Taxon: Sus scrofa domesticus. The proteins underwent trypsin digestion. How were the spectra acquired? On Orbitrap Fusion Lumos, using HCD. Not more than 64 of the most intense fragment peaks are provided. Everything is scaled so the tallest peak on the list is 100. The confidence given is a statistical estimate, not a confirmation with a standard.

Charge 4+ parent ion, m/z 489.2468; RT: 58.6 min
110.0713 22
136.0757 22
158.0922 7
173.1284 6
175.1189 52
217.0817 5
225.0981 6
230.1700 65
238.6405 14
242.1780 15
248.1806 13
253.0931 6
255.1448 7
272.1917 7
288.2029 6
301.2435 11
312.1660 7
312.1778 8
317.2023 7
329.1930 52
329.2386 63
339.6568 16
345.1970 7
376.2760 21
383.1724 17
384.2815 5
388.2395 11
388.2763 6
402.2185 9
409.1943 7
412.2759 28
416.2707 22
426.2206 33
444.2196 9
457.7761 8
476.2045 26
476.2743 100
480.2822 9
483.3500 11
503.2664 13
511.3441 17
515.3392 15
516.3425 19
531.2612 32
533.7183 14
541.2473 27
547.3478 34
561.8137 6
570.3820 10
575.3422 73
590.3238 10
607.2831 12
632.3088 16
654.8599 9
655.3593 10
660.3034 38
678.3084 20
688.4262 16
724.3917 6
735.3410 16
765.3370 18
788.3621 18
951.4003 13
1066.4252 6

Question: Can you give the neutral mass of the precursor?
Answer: Subtract 1.00728 from the m/z and multiply the result by 4: 1952.958 Da.

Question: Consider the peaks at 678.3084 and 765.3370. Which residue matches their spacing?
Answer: The spacing comes out at 87.0286. That corresponds to serine (S), residue mass 87.0320.

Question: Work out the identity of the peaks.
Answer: b(2)+ (476.27) | b(3)+ (575.34) | whole tag (230.17) | b(1)+ (329.24) | y(1)+ (175.12) | a(3)+ (547.35) | y(3)+ (426.22) | b(2)-CH4SO+ (412.28) | y(4)+ (541.25) | y(8)++ (476.20) | immonium H (110.07) | y(5)+ (678.31) | y(6)+ (765.34) | b(3)-CH4SO+ (511.34) | y(6)++ (383.17) | b(4)+ (688.43) | y(5)++ (339.66) | y(9)++ (533.72) | y(8)+ (951.40) | a(1)+ (301.24) | y(2)+ (312.18) | y(1)-NH3+ (158.09) | y(3)-NH3+ (409.19) | y(9)+ (1066.43) | internal SH (225.10) | internal HD (253.09) | internal TD (217.08)

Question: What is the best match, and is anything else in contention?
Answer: (tmt)-VM(ox)VIVTDGESHDNHR (99%)
Likely interfering peptide: (tmt)-DGEEAGAYDGPR (3+), giving y(3)+ (329.19) | b(2)+ (402.22) | y(4)+ (444.22) | b(3)+ (531.26) | y(5)+ (607.28) | b(4)+ (660.30) | y(7)+ (735.34) | b(6)+ (788.36)